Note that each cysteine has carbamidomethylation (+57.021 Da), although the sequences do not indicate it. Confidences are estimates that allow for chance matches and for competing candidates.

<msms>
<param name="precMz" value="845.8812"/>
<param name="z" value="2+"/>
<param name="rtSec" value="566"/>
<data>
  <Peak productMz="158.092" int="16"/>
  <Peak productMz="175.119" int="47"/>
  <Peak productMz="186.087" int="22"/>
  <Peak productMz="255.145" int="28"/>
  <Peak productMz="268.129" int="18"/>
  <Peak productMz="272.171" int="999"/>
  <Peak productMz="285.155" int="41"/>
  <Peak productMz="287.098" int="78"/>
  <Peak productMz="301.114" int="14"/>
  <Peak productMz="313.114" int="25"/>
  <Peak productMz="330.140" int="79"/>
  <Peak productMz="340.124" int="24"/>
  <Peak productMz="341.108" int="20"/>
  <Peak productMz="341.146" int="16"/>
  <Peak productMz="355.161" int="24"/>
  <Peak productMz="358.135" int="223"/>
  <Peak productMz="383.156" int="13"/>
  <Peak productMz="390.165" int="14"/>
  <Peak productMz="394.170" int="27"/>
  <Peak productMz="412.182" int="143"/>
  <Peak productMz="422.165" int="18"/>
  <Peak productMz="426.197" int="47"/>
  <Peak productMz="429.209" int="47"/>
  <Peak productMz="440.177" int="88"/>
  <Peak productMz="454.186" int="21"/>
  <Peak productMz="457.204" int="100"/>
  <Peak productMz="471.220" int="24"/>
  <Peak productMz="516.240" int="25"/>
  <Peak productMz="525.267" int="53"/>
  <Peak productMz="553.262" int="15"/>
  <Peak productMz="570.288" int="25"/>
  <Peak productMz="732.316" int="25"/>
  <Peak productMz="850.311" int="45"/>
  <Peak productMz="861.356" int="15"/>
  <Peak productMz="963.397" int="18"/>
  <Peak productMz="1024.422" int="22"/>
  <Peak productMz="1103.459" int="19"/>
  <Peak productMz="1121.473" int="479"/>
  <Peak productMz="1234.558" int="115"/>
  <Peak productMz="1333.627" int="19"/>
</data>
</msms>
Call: GDNAVIPYETDEDPR
Estimated probability: 99%
Calculated mass: 1689.7482 Da; Error: -0.2 ppm; Matched intensity: 84%; Backbone bonds with an ion: 10 of 14; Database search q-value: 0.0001
Peaks accounted for:
158.092 y1-NH3
175.119 y1
186.087 int. NA
255.145 y2-NH3
272.171 y2
285.155 int. NAV
287.098 b3
301.114 int. DNA
330.140 a4
340.124 b4-H2O
341.108 b4-NH3
358.135 b4
390.165 int. PYE
429.209 a5
440.177 b5-NH3
457.204 b5
516.240 y4
553.262 b6-NH3
570.288 b6
732.316 y6
861.356 y7
1024.422 y8
1103.459 y9-H2O
1121.473 y9
1234.558 y10
1333.627 y11

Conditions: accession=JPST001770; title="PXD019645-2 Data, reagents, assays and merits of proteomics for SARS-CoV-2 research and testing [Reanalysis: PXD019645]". The protein sample was treated with trypsin for digestion. Instrument for these spectra: Orbitrap Fusion Lumos.